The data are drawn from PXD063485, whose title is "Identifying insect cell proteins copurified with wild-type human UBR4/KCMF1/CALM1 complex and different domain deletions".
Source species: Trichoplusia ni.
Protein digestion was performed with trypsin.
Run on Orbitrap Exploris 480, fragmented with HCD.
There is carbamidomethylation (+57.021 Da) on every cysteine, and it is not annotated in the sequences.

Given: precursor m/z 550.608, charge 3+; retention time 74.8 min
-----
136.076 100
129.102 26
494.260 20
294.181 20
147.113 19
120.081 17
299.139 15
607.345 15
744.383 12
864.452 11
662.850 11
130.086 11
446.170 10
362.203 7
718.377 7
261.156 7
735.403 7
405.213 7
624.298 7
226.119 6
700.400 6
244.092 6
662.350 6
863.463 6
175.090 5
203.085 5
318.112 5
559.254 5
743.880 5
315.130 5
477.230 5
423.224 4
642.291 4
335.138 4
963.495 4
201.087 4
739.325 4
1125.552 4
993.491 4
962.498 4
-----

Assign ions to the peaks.
m/z 120.081: imm F
m/z 129.102: y1-H2O
m/z 130.086: y1-NH3
m/z 136.076: imm Y
m/z 147.113: y1
m/z 261.156: y2
m/z 299.139: a2
m/z 362.203: y3
m/z 477.230: y4
m/z 624.298: y5
m/z 662.350: y11²⁺
m/z 739.325: y6
m/z 743.880: y12²⁺

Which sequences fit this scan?
YYTRLTLDFDTNK
Estimated probability: 0.99

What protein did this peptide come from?
Small ribosomal subunit protein eS17 (LOC113506555, A0A7E5WY31), residues 20 to 32.

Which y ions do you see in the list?
y1, y2, y3, y4, y5, y6, y11 and y12.

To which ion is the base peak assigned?
m/z 136.076: imm Y, the immonium ion of tyrosine.

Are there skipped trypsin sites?
The count is 1, after R4.